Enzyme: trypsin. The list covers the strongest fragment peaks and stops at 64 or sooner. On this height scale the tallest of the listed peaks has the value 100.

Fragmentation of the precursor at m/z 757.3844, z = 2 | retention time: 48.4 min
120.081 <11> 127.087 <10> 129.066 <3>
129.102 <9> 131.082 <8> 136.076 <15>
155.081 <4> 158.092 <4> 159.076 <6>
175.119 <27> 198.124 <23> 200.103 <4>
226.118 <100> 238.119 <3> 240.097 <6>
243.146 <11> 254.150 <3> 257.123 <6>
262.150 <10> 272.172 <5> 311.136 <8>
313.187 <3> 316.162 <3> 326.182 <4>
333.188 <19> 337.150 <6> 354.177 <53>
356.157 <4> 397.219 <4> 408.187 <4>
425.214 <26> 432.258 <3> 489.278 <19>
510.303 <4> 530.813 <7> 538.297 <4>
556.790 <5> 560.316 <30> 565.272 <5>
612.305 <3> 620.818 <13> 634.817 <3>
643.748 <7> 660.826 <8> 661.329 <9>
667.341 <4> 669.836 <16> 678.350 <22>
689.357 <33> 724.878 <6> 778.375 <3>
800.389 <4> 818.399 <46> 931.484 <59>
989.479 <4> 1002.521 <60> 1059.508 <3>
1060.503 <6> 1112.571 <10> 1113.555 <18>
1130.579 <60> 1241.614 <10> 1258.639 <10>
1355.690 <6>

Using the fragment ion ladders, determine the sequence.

Neutral mass 1512.754 Da (precursor m/z 757.3844, 2+).

y ions: C-terminus first, starting mass water plus a proton (19.018):
y1 175.119: +156.101 = R
y2 262.150: +87.031 = S
y3 333.188: +71.038 = A
y4 432.258: +99.070 = V
y5 489.278: +57.020 = G
y6 560.316: +71.038 = A
y7 689.357: +129.041 = E
y8 818.399: +129.042 = E
y9 931.484: +113.085 = L/I
y10 1002.521: +71.037 = A
y11 1130.579: +128.058 = Q
y12 1258.639: +128.060 = Q
y13 1355.690: +97.051 = P
From the last y ion up to MH+: 158.07 = maybe A + S, or G + T; order not shown

Combined: (158.07 Da)PQQALEEAGVASR. These steps give only the mass of each gap. L is written for L/I.

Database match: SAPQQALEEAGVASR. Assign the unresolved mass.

158.07: SA, 158.069 by calculation
Whole peptide: calculated 1512.753 Da, measured 1512.754.

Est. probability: 99%
Matched peaks:
ion	m/z
internal AG	129.066
a2+	131.082
y1-NH3+	158.092
b2+	159.076
y1+	175.119
internal PQ-CO	198.124
internal QA	200.103
internal PQ	226.118
b3-H2O+	238.119
internal QQ	257.123
y2+	262.150
internal QAL	313.187
y3-NH3+	316.162
y3+	333.188
internal PQQ	354.177
internal APQQ	425.214
y4+	432.258
y5+	489.278
internal PQQAL	538.297
y11-H2O++	556.790
y6+	560.316
b6-H2O+	565.272
y12-H2O++	620.818
internal PQQALE	667.341
y13-NH3++	669.836
y13++	678.350
y7+	689.357
y8-H2O+	800.389
y8+	818.399
y9+	931.484
y10+	1002.521
y11-H2O+	1112.571
y11-NH3+	1113.555
y11+	1130.579
y12-NH3+	1241.614
y12+	1258.639
y13+	1355.690